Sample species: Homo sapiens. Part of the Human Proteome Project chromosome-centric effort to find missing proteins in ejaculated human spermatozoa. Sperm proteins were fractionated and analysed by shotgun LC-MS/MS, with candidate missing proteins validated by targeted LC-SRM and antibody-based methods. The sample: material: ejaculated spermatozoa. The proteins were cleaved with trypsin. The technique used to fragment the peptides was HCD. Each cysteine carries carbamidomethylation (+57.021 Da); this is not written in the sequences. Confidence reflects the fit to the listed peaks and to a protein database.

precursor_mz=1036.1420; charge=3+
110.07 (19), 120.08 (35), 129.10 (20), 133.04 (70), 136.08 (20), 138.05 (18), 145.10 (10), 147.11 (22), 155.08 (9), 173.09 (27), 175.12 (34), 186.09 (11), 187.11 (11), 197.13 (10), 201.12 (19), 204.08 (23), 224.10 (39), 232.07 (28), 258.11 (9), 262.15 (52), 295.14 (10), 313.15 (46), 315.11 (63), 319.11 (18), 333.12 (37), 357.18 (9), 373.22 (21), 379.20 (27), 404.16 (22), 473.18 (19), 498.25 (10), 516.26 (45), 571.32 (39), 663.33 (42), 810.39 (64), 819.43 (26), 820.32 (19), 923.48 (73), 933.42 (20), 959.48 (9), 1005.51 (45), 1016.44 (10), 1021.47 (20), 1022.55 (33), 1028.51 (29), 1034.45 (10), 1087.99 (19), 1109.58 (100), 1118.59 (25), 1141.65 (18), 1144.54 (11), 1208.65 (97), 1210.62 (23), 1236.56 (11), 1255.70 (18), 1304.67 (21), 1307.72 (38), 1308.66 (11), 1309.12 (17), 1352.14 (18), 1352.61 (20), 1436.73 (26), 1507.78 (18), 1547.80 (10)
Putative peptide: ATCASGSGQLTSCCSAAEVVSVLFFHTMK - 0.99
Intensity explained: 64%; Organism: Homo sapiens; Residues whose order the peaks leave open: A1-T2, S5-Q9, S12-A16, T27-M28
Peak assignments:
y1 +K	147.11
y3 +TM	379.20
y4 +H	516.26
y5 +F	663.33
y6 +F	810.39
y7 +L	923.48
y8 +V	1022.55
y9 +S	1109.58
y10 +V	1208.65
y11 +V	1307.72
y12 +E	1436.73
y13 +A	1507.78
y25(2+)	1352.14
b2 +AT	173.09
b3 +C	333.12
b4 +A	404.16
b9	820.32
b10 +L	933.42
b11 +T	1034.45
y1-H2O	129.10
y4-H2O	498.25
y8-NH3	1005.51
b2-H2O	155.08
b3-H2O	315.11
b5-H2O	473.18
b11-H2O	1016.44
a2	145.10
internal GQ	186.09
internal VS	187.11
internal CA	232.07
internal CAS	319.11
H immonium	110.07
F immonium	120.08
C(cam) immonium	133.04